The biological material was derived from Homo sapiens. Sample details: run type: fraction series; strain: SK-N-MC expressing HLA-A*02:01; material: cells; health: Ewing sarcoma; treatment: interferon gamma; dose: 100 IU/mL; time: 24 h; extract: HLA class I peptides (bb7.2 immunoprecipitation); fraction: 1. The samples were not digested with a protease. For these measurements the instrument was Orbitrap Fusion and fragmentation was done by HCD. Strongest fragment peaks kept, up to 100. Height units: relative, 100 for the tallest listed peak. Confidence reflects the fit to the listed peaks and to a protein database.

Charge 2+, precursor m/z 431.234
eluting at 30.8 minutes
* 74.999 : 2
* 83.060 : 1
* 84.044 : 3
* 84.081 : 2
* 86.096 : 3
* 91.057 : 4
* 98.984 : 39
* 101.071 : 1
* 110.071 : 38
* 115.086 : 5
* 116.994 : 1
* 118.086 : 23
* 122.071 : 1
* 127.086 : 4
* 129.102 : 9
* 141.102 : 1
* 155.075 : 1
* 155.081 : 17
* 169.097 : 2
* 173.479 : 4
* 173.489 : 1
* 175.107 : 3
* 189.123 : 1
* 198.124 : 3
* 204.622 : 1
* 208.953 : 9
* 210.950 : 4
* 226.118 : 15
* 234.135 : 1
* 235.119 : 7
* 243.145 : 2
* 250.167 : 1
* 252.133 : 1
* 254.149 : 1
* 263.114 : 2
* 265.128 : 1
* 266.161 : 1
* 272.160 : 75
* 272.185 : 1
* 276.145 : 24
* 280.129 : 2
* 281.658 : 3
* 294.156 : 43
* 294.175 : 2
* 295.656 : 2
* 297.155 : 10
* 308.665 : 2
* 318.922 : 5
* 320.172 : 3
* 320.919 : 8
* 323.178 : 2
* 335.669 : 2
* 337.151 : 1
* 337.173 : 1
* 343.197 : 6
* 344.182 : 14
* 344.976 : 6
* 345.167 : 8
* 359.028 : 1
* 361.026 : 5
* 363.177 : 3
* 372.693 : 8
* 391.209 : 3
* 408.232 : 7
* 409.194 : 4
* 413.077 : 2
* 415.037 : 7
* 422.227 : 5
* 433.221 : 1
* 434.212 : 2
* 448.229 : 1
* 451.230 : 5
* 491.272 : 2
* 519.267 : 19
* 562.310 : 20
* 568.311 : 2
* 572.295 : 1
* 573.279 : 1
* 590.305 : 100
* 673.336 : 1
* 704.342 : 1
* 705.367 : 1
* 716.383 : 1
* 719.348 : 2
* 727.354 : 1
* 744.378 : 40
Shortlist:
  GVHPQAPGV (high)
Molecular formula: C38H60N12O11 | Matched intensity: 76% | Bond coverage: 7 of 8 | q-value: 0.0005 | Residues whose order the peaks leave open: G1-V2
Peak identities: 84.044 (immonium Q-17), 101.071 (immonium Q), 110.071 (immonium H), 118.086 (y1), 127.086 (int PG-28), 129.102 (a2), 141.102 (int AP-28), 155.081 (int PG), 169.097 (int AP), 175.107 (y2), 198.124 (int PQ-28), 226.118 (int PQ), 235.119 (int HP), 254.149 (y3-18), 266.161 (a3), 272.160 (y3), 276.145 (b3-18), 294.156 (b3), 295.656 (b6^2+), 297.155 (int PQA), 335.669 (b7-17^2+), 343.197 (y4), 344.182 (b7^2+), 363.177 (int HPQ), 372.693 (b8^2+), 391.209 (b4), 422.227 (parent-18^2+), 434.212 (int HPQA), 451.230 (int PQAPG), 491.272 (a5), 519.267 (b5), 562.310 (a6), 568.311 (y6), 572.295 (b6-18), 573.279 (b6-17), 590.305 (b6), 705.367 (y7), 716.383 (a8), 727.354 (b8-17), 744.378 (b8)